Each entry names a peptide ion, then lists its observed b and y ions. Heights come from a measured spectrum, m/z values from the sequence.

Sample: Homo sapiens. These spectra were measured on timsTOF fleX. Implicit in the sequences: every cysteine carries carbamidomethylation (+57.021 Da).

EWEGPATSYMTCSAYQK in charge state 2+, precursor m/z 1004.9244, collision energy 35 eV
438.235 : 89 "y3"
445.172 : 23 "b3"
502.193 : 11 "b4"
509.272 : 60 "y4"
670.283 : 79 "b6"
756.334 : 100 "y6"
771.331 : 22 "b7"
857.382 : 24 "y7"
858.363 : 78 "b8"
1151.486 : 44 "y9"
1152.467 : 44 "b10"
1238.518 : 99 "y10"
1253.514 : 10 "b11"
1339.566 : 64 "y11"

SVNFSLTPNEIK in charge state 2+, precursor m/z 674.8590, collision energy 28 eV
260.197 : 4 "y2"
301.151 : 39 "b3"
389.239 : 35 "y3"
448.219 : 64 "b4"
503.282 : 13 "y4"
535.251 : 34 "b5"
600.335 : 82 "y5"
648.335 : 30 "b6"
701.383 : 84 "y6"
749.383 : 28 "b7"
814.467 : 60 "y7"
846.436 : 10 "b8"
901.499 : 100 "y8"
960.479 : 5 "b9"
1048.567 : 41 "y9"
1089.521 : 6 "b10"
1162.610 : 10 "y10"
1202.605 : 7 "b11"

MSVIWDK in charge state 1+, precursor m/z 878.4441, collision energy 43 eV
262.140 : 25 "y2"
318.148 : 75 "b3"
431.232 : 34 "b4"
448.219 : 100 "y3"
561.303 : 44 "y4"
617.312 : 80 "b5"
660.372 : 23 "y5"
732.339 : 27 "b6"
747.404 : 4 "y6"

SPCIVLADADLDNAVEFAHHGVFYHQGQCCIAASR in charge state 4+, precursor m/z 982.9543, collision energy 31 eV
345.123 : 55 "b3"
458.207 : 38 "b4"
557.275 : 100 "b5"
670.359 : 20 "b6"
741.396 : 42 "b7"
837.371 : 42 "y7"
856.423 : 46 "b8"
1188.031 : 38 "y20++"
1444.161 : 38 "y25++"

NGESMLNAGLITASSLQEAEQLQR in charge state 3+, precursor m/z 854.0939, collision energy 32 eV
544.320 : 21 "y4"
632.271 : 85 "b6"
873.442 : 100 "y7"
1001.501 : 81 "y8"

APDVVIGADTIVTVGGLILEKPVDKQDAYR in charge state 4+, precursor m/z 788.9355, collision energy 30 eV
383.193 : 39 "b4"
482.261 : 32 "b5"
595.345 : 45 "b6"
610.325 : 64 "y10++"
652.305 : 39 "y5"
652.366 : 31 "b7"
674.846 : 64 "y11++"
723.404 : 32 "b8"
731.388 : 45 "y12++"
787.930 : 34 "y13++"
844.473 : 24 "y14++"
872.983 : 33 "y15++"
901.494 : 100 "y16++"
939.478 : 16 "b10"
951.028 : 61 "y17++"
1001.552 : 20 "y18++"
1051.086 : 31 "y19++"
1052.562 : 61 "b11"
1091.548 : 39 "y9"
1252.678 : 14 "b13"
1578.874 : 6 "b17"

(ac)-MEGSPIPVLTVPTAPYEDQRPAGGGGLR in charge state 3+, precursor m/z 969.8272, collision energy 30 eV
360.122 : 31 "b3"
447.154 : 38 "b4"
544.207 : 31 "b5"
606.808 : 49 "y12++"
657.291 : 75 "b6"
853.412 : 32 "b8"
871.434 : 27 "y17++"
966.496 : 11 "b9"
971.492 : 6 "y19++"
1028.035 : 36 "y20++"
1126.095 : 100 "y22++"
1166.613 : 19 "b11"
1182.637 : 35 "y23++"
1231.164 : 39 "y24++"
1303.190 : 34 "y26++"
1367.712 : 53 "y27++"

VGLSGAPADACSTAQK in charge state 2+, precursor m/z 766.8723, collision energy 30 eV
270.181 : 65 "b3"
275.171 : 26 "y2"
357.213 : 42 "b4"
485.272 : 100 "b6"
534.288 : 31 "y5"
694.319 : 31 "y6"
765.356 : 35 "y7"
768.389 : 36 "b9"
839.426 : 32 "b10"
880.383 : 12 "y8"
951.420 : 26 "y9"
999.456 : 12 "b11"
1048.473 : 42 "y10"
1119.510 : 20 "y11"
1176.531 : 20 "y12"
1263.563 : 31 "y13"

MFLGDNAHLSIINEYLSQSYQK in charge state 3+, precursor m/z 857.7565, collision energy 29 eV
279.116 : 67 "b2"
392.200 : 13 "b3"
438.235 : 51 "y3"
508.756 : 65 "y8++"
525.267 : 41 "y4"
564.249 : 67 "b5"
600.298 : 22 "b11++"
630.299 : 48 "y10++"
653.325 : 69 "y5"
656.840 : 100 "b12++"
686.841 : 45 "y11++"
713.861 : 48 "b13++"
740.357 : 98 "y6"
778.382 : 85 "b14++"
853.441 : 57 "y7"
859.914 : 94 "b15++"
916.456 : 43 "b16++"
959.972 : 35 "b17++"
1004.510 : 40 "y17++"
1016.505 : 36 "y8"
1024.001 : 74 "b18++"
1067.517 : 6 "b19++"
1086.504 : 38 "b10"
1090.535 : 42 "y19++"
1145.547 : 29 "y9"
1147.077 : 34 "y20++"
1149.049 : 38 "b20++"
1199.588 : 41 "b11"
1213.078 : 31 "b21++"
1259.590 : 6 "y10"
1685.875 : 60 "y14"

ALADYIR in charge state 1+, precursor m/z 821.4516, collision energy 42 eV
288.203 : 48 "y2"
371.193 : 41 "b4"
451.266 : 100 "y3"
534.256 : 39 "b5"
566.293 : 44 "y4"
647.340 : 36 "b6"
750.414 : 25 "y6"

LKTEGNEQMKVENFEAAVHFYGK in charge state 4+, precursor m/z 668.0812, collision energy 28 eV
326.166 : 52 "y5++"
446.737 : 75 "y8++"
511.259 : 39 "y9++"
651.325 : 100 "y5"
706.336 : 88 "y12++"
750.393 : 63 "y6"
755.870 : 54 "y13++"
821.430 : 44 "y7"
824.904 : 48 "b14++"
892.468 : 55 "y8"
900.442 : 20 "b8"
1021.510 : 17 "y9"
1031.483 : 43 "b9"
1071.010 : 45 "y18++"
1099.520 : 47 "y19++"
1168.579 : 24 "y10"

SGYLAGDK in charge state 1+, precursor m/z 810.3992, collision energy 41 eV
262.140 : 92 "y2"
319.161 : 100 "y3"
390.198 : 76 "y4"
421.208 : 87 "b4"
492.245 : 49 "b5"
503.282 : 71 "y5"
549.267 : 94 "b6"
664.294 : 56 "b7"
723.367 : 30 "y7"

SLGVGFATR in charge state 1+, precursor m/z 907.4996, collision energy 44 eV
347.204 : 60 "y3"
561.303 : 75 "b6"
650.362 : 100 "y6"
707.383 : 73 "y7"
733.388 : 23 "b8"

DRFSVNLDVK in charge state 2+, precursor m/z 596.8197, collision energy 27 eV
246.181 : 99 "y2"
272.135 : 14 "b2"
361.208 : 43 "y3"
419.204 : 37 "b3"
506.236 : 33 "b4"
588.335 : 31 "y5"
605.304 : 16 "b5"
719.347 : 47 "b6"
774.436 : 28 "y7"
832.431 : 37 "b7"
921.504 : 27 "y8"
947.458 : 100 "b8"
1046.526 : 27 "b9"